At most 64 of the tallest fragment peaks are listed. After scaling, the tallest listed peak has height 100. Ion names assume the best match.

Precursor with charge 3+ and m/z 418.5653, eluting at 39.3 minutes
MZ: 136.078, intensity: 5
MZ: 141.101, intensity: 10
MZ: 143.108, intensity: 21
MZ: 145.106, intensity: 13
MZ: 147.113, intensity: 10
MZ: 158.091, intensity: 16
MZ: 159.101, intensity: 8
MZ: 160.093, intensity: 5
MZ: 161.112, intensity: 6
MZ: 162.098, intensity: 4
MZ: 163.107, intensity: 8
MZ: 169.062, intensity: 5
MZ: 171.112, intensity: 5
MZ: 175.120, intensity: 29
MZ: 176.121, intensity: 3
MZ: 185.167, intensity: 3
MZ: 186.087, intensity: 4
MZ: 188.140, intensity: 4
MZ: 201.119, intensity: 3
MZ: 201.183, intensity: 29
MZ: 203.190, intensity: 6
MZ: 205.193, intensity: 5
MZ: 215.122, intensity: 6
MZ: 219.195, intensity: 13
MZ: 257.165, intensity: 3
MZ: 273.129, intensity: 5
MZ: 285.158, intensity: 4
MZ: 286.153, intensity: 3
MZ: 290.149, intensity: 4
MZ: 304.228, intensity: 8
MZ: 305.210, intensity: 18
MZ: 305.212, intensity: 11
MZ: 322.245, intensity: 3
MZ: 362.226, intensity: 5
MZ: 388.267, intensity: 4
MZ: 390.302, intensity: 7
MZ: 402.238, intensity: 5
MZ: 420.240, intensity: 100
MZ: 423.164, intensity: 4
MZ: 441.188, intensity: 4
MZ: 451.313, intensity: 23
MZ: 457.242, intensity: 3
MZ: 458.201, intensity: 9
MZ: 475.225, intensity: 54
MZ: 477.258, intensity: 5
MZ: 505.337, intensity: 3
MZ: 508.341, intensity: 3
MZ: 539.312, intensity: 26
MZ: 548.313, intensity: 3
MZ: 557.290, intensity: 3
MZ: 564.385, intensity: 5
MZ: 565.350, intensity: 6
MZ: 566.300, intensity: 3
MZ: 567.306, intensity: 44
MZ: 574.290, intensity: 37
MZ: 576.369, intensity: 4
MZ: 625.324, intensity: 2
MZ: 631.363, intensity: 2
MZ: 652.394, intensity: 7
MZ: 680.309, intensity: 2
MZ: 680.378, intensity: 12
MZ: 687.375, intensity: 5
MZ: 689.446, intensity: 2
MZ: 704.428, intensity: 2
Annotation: y1 (175.120), y2 (290.149), y4 (475.225), y5 (574.290), y6 (687.375), b1 (420.240), b2 (567.306), y1-NH3 (158.091), y4-NH3 (458.201), a2 (539.312), a3 (652.394), internal GQ (186.087), cleaved tag (305.212)
Call: (itraq8)-DFLVGQDR [firm]
Molecular formula: C48[13C]7H88N15[15N]O17; Theoretical neutral mass: 1252.6719 Da; Precursor error: +1.8 ppm; Cleavages seen: 6 of 7; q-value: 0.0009; Protein's organism: Homo sapiens

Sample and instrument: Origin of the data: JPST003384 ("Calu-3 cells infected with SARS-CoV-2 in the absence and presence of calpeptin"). The biological source of the sample is Homo sapiens. Experimental condition: strain: Calu-3; material: cells. Cleavage enzyme: trypsin. Acquired on TripleTOF 5600.